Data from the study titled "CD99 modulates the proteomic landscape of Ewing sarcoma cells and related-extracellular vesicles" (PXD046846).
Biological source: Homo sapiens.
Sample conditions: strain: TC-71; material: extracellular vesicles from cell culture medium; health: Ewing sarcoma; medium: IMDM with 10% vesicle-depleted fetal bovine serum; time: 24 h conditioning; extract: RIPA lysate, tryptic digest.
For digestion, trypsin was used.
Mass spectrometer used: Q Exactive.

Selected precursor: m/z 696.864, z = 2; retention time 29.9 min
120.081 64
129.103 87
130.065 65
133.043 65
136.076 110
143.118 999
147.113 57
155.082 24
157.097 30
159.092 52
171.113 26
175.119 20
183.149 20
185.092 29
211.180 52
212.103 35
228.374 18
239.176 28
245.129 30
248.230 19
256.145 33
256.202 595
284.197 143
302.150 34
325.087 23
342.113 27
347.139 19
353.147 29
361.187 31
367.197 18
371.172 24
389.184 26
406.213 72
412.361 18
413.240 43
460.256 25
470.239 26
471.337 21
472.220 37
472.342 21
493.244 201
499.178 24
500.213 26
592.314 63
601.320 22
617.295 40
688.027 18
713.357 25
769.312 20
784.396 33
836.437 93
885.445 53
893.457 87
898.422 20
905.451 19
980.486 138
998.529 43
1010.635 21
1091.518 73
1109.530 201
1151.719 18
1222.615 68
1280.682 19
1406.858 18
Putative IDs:
  [+57.0215]-ILESGPFVSC[+57.0215]VK (probable, 85%)
Chemical formula: C62H101N15O19S
Calculated monoisotopic mass: 1391.7119 Da
Explained intensity: 73%
Bond coverage: 9 of 11
Species: Bos taurus
Interpreted peaks: 143.118 -> a1+, 256.202 -> a2+, 493.244 -> y4+, 1109.530 -> y10+, 284.197 -> b2+, 980.486 -> y9+, 836.437 -> y7+, 129.103 -> y1-H2O+, 893.457 -> y8+, 1091.518 -> y10-H2O+, 406.213 -> y3+, 1222.615 -> y11+, 133.043 -> C(cam) immonium, 120.081 -> F immonium, 592.314 -> y5+, 147.113 -> y1+, 413.240 -> b3+, 302.150 -> internal GPF, 361.187 -> y6-H2O++, 245.129 -> internal PF, 171.113 -> b1+, 389.184 -> y3-NH3+, 155.082 -> internal GP, 347.139 -> internal VSC[+57.0215]